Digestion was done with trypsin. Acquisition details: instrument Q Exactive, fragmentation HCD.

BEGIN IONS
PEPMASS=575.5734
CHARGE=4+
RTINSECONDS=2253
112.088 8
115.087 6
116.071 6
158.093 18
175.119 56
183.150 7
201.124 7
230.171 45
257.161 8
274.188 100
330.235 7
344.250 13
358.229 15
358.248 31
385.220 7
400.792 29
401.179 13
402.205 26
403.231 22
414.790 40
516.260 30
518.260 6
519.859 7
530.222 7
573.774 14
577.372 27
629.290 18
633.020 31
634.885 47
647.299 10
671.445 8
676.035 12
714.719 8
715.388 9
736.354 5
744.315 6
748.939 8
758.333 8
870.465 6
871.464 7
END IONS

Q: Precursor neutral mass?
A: The neutral mass is 2298.264 Da, from (m/z − 1.00728) × 4.

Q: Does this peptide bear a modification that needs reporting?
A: Yes: a TMT 6/10/11-plex tag on the N-terminus and a TMT 6/10/11-plex tag on K2.

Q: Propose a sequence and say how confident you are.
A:
#1 [+229.1629]-QK[+229.1629]LPLDDLDREDEVR (99%)

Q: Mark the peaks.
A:
112.088,R-NH3 immonium
158.093,y1-NH3
175.119,y1
230.171,cleaved tag
257.161,y2-NH3
274.188,y2
330.235,a1
358.229,b1
358.248,b2²⁺
385.220,y3-H2O
401.179,internal-DRE
402.205,y6²⁺
403.231,y3
414.790,b3²⁺
516.260,y8²⁺
518.260,y4
519.859,b5²⁺
530.222,internal-REDE
573.774,y9²⁺
577.372,b6²⁺
629.290,y5-H2O
633.020,b12³⁺
634.885,b7²⁺
647.299,y5
676.035,b13³⁺
736.354,y12²⁺
748.939,b9²⁺

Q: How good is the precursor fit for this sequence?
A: m/z (calc) = 575.5719; error = +2.6 ppm.

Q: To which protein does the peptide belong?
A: Nuclear pore complex protein Nup107 (Nup107, Q8BH74), residues 332 to 346.